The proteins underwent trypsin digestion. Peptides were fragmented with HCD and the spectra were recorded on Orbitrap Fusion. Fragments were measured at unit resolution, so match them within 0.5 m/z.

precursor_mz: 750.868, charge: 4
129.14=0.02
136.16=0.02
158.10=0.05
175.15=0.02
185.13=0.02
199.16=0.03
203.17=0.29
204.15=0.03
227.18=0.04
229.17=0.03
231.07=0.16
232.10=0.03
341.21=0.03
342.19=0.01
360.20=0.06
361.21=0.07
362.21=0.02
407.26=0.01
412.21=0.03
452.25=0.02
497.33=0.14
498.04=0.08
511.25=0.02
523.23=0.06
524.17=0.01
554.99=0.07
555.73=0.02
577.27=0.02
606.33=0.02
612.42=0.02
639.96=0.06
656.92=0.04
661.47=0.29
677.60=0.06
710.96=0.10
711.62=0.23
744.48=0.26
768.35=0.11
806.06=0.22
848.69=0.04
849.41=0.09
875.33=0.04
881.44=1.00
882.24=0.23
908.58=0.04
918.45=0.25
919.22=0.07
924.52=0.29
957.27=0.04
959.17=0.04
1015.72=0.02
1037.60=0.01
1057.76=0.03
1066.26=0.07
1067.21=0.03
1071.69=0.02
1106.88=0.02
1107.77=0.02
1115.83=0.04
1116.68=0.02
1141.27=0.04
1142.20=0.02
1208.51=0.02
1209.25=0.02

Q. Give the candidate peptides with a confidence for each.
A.
#1 MVEPENAVTITPLRPEDDYSPREWR, 0.99

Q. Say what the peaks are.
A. 361.21 is y2, 497.33 is y7^2, 554.99 is y8^2, 612.42 is y9^2, 908.58 is y14^2, 959.17 is y15^2, 1015.72 is y16^2, 1066.26 is y17^2, 1115.83 is y18^2, 744.48 is y18^3, 806.06 is y20^3, 881.44 is y22^3, 924.52 is y23^3, 957.27 is y24^3, 231.07 is b2, 360.20 is b3, 158.10 is y1-NH3, 203.17 is a2, 136.16 is immonium Y, 362.21 is y2 M+1

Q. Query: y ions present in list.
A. y2, y7, y8, y9, y14, y15, y16, y17, y18, y20, y22, y23 and y24.

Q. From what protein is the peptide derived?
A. Protein scribble homolog (Scrib, Q80U72), residues 802 to 826.

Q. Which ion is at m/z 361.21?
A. m/z 361.21 represents y2, namely the last 2 residues (WR), charge 1+.

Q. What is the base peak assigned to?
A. The ion at m/z 881.44 is y22^3, corresponding to the last 22 residues (PENAVTITPLRPEDDYSPREWR), charge 3+.